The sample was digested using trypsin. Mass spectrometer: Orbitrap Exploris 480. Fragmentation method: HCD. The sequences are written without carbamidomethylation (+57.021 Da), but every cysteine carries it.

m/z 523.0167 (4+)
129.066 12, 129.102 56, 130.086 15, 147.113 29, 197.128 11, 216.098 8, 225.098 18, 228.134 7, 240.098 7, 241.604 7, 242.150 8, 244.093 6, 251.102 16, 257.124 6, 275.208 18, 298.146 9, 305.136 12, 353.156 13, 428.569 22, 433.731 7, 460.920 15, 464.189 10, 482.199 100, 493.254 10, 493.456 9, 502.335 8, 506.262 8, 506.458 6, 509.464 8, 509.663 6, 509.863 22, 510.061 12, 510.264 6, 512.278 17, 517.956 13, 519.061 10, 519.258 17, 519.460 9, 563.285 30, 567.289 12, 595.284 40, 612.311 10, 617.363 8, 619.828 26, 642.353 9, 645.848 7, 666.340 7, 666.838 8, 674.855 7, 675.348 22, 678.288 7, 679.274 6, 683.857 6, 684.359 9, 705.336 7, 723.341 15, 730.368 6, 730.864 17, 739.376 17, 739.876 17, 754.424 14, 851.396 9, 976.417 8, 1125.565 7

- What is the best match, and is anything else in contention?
  HSQELQQLNEQHDQVKK (prob. 0.99)

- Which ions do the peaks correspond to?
  482.20 = b4+ | 129.10 = y1-H2O+ | 595.28 = b5+ | 563.29 = y9++ | 147.11 = y1+ | 619.83 = y10++ | 675.35 = y11-NH3++ | 275.21 = y2+ | 225.10 = b2+ | 739.88 = y12-NH3++ iso1 | 739.38 = y12-NH3++ | 723.34 = b6+ | 130.09 = y1-NH3+ | 754.42 = y6+ | 353.16 = b3+ | 567.29 = a5+ | 464.19 = b4-H2O+ | 851.40 = b7+ | 684.36 = y11++ iso1 | 298.15 = b5++ | 506.26 = y8++ | 502.34 = y4+ | 617.36 = y5+ | 216.10 = int. SQ | 242.15 = int. LQ | 674.86 = y11-H2O++ | 228.13 = int. LN | 241.60 = b4++ | 1125.57 = y9+ | 705.34 = b6-H2O+ | 683.86 = y11++ | 257.12 = int. QQ | 244.09 = int. NE